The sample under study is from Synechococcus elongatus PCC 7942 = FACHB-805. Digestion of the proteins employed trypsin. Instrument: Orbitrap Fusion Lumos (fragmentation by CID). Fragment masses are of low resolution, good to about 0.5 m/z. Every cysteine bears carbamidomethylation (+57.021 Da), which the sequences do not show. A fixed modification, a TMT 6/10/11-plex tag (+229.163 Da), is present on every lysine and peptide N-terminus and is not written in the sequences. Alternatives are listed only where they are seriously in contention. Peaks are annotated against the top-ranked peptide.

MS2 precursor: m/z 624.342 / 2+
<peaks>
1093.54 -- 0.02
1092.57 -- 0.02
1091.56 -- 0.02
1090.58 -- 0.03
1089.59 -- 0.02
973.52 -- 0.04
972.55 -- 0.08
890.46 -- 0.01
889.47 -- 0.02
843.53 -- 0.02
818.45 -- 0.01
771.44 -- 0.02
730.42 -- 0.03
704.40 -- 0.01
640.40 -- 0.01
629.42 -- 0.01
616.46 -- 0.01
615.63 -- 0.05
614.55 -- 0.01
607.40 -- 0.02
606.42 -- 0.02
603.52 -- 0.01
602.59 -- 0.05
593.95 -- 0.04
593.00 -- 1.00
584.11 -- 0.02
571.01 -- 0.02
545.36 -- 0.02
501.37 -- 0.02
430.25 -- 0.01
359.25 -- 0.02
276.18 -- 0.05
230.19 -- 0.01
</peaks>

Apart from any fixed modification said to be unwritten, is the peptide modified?
Negative.

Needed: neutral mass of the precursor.
Result 1246.669 Da; calc: (m/z − 1.00728) × 2.

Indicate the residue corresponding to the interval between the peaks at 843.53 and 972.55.
The peaks are 129.02 apart, matching glutamate (E) with residue mass 129.04.

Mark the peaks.
276.18,y2
889.47,y8
359.25,b1
843.53,b6
972.55,b7
890.46,y8 isotope
973.52,b7 isotope

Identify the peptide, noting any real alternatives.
{"EAAQTLETR": "very strong"}

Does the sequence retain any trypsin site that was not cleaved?
None.

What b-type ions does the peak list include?
b1, b6 and b7.

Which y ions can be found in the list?
y2 and y8.

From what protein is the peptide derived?
DNA repair protein RecN (Synpcc7942_1779, Q31MB0), residues 172 to 180 (not unique: other genes encoding it, 1).